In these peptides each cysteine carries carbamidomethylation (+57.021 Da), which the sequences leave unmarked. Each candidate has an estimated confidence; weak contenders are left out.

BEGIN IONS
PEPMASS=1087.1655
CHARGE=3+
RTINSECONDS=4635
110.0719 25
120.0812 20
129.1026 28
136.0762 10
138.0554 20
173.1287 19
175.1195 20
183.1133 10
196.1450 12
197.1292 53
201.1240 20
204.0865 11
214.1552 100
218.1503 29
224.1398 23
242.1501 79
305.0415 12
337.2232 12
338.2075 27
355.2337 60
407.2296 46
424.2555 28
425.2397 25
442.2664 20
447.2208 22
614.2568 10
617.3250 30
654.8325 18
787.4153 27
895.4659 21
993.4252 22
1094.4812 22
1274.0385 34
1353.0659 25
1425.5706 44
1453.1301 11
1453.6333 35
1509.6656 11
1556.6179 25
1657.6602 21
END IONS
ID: QLLSLGTPSEYHYLTMGNCTSCEGLNDAK 0.90
Mass error: +3.5 ppm
Intensity explained: 75%
Protein match: Unconventional myosin-VIIb (MYO7B, Q6PIF6)
Position in protein: 268-296
Organism: Homo sapiens
Observed mass: 3258.475 Da
Residues the ladder does not order: Q1-L2, G6-T7, P8-L14, G17-C19, S21-E23, G24-L25, N26-D27, A28-K29
What each peak is: H immonium at 110.0719; y1-H2O at 129.1026; Y immonium at 136.0762; y2-NH3 at 201.1240; a2 at 214.1552; y2 at 218.1503; b2-H2O at 224.1398; b2 at 242.1501; b3-H2O at 337.2232; b3-NH3 at 338.2075; b3 at 355.2337; b4-H2O at 424.2555; b4-NH3 at 425.2397; b4 at 442.2664; y4 at 447.2208; int(PSEYH) at 614.2568; y6 at 617.3250; b12-H2O²⁺ at 654.8325; y9 at 993.4252; y10 at 1094.4812; y22²⁺ at 1274.0385; y24²⁺ at 1353.0659; y13 at 1425.5706; y26²⁺ at 1453.1301; y26²⁺ 13C at 1453.6333; y27²⁺ at 1509.6656; y14 at 1556.6179; y15 at 1657.6602

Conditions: Organism of origin: Homo sapiens. Sample details: material: kidney tissue; method: LC-MS/MS, Q Exactive HF. The digest was prepared with trypsin. MS2 fragmentation method: HCD.